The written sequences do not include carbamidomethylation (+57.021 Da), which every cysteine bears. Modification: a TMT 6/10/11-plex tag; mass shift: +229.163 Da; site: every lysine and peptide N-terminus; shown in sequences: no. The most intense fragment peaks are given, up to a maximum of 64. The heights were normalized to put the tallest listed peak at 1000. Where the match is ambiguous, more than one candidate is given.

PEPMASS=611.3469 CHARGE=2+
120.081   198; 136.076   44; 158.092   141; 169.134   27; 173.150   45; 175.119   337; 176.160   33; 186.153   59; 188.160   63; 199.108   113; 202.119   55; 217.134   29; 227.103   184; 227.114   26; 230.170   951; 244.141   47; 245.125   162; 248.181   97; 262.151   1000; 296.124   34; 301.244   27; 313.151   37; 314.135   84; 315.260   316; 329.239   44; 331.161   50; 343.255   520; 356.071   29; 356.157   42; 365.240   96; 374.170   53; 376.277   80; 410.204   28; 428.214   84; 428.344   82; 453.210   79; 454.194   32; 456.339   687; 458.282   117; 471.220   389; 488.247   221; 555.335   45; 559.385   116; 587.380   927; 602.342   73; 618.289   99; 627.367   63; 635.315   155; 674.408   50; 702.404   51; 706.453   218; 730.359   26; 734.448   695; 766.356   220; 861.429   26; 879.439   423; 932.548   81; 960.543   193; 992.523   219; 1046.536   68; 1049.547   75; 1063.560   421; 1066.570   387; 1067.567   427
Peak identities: 120.08 Imm-F, 158.09 y1-NH3, 175.12 y1, 199.11 int(PE-CO), 227.10 int(PE), 230.17 intact tag, 244.14 y2-H2O, 245.13 y2-NH3, 262.15 y2, 296.12 int(PES-H2O), 314.14 int(PES), 315.26 a1, 343.26 b1, 374.17 y3-NH3, 428.34 a2, 456.34 b2, 471.22 y4-NH3, 488.25 y4, 559.39 a3, 587.38 b3, 602.34 precursor-H2O++, 618.29 y5-NH3, 635.32 y5, 706.45 a4, 734.45 b4, 766.36 y6, 861.43 y7-H2O, 879.44 y7, 932.55 a6, 960.54 b6
Best match: LLMFPESR [99%]
Error: +0.2 ppm; Bond coverage: 6 of 7; Protein: Exocyst complex component 8 (Exoc8, O54924); Protein positions: 244-251

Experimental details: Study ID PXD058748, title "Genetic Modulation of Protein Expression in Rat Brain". Derived from Rattus norvegicus. Sample conditions: material: whole brain. Cleaved with trypsin. Fragment spectra were generated by HCD and measured on Orbitrap Fusion.